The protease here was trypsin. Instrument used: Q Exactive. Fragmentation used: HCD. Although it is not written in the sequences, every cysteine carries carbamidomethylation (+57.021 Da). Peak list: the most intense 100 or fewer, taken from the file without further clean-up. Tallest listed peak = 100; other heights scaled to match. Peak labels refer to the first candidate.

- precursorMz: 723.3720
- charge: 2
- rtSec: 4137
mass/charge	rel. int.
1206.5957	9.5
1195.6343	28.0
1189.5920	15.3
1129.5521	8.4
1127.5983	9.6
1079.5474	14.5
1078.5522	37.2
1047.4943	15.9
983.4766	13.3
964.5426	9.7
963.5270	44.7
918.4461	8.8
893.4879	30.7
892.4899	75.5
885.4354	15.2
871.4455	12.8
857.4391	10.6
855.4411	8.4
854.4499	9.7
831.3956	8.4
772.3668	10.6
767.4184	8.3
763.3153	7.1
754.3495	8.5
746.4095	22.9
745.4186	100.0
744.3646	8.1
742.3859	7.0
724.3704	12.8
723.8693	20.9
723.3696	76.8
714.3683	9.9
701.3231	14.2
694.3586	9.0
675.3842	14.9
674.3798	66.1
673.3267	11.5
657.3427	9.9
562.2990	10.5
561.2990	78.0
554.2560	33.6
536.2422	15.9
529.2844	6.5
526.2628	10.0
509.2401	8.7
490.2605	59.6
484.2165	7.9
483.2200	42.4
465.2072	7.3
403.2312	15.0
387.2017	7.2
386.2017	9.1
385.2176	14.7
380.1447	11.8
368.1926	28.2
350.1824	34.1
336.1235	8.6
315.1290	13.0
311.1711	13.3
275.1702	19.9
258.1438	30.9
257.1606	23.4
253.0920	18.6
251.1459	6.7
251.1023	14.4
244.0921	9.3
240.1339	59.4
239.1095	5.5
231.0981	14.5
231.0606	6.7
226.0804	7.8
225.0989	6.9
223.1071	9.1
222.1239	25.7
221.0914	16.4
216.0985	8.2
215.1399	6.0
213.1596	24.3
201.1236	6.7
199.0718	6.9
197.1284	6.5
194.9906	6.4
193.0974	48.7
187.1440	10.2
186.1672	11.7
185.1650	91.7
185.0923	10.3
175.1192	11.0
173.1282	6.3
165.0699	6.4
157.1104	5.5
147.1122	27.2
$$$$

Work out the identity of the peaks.
y1 = 147.1122; y2 = 275.1702; y3 = 403.2312; y4 = 490.2605; y5 = 561.2990; y6 = 674.3798; y7 = 745.4186; y8 = 892.4899; y9 = 963.5270; y10 = 1078.5522; y11 = 1206.5957; b2 = 240.1339; b3 = 368.1926; b4 = 483.2200; b5 = 554.2560; b6 = 701.3231; b7 = 772.3668; b8 = 885.4354; y2-H2O = 257.1606; y2-NH3 = 258.1438; y3-H2O = 385.2176; y3-NH3 = 386.2017; y11-NH3 = 1189.5920; b2-H2O = 222.1239; b2-NH3 = 223.1071; b3-H2O = 350.1824; b4-H2O = 465.2072; b5-H2O = 536.2422; b7-H2O = 754.3495; a5 = 526.2628; a6 = 673.3267; a7 = 744.3646; prec-H2O++ = 714.3683; prec++ = 723.3696; internal SQ = 216.0985; internal QD = 244.0921; internal QDA = 315.1290; y5 13C = 562.2990; y6 13C = 675.3842; prec++ 13C = 723.8693; prec++ 13C2 = 724.3704; y8 13C = 893.4879; y10 13C = 1079.5474

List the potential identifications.
[-17.0265]-QKQDAFALASQQK
Confidence: 0.99